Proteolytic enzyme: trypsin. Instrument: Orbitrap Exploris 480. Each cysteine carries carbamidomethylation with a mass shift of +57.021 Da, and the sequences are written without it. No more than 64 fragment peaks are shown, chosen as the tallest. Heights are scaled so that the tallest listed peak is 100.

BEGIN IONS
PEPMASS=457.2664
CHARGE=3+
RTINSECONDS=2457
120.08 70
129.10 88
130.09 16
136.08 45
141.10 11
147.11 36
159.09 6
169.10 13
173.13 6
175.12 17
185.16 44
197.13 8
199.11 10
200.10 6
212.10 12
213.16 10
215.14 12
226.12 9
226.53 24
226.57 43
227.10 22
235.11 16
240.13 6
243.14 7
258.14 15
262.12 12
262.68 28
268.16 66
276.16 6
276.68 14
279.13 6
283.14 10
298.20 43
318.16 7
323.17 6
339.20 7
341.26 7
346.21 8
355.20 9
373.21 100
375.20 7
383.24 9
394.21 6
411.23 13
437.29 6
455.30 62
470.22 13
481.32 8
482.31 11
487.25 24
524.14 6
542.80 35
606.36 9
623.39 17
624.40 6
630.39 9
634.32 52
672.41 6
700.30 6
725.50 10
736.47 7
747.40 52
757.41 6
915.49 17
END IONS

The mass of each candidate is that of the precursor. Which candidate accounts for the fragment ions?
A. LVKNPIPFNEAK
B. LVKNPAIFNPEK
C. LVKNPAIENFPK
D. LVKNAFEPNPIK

B: LVKNPAIFNPEK. Matched b and y ions per candidate: 6 for A, 13 for B, 10 for C and 5 for D.

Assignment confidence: almost certain
Fragment annotation: immonium F at 120.08; y1-H2O at 129.10; y1-NH3 at 130.09; int. PA-CO at 141.10; y1 at 147.11; int. PA at 169.10; a2 at 185.16; int. PE-CO at 199.11; int. NP at 212.10; b2 at 213.16; int. PE at 227.10; int. KN at 243.14; y2-H2O at 258.14; int. FN at 262.12; b5-NH3++ at 268.16; y2 at 276.16; b5++ at 276.68; int. NPA at 283.14; b3 at 341.26; y3-H2O at 355.20; y3 at 373.21; int. IFN at 375.20; int. KNPA at 411.23; b4-H2O at 437.29; b4 at 455.30; y4-NH3 at 470.22; y4 at 487.25; b6-NH3 at 606.36; b6 at 623.39; y5 at 634.32; b7 at 736.47; y6 at 747.40; y8 at 915.49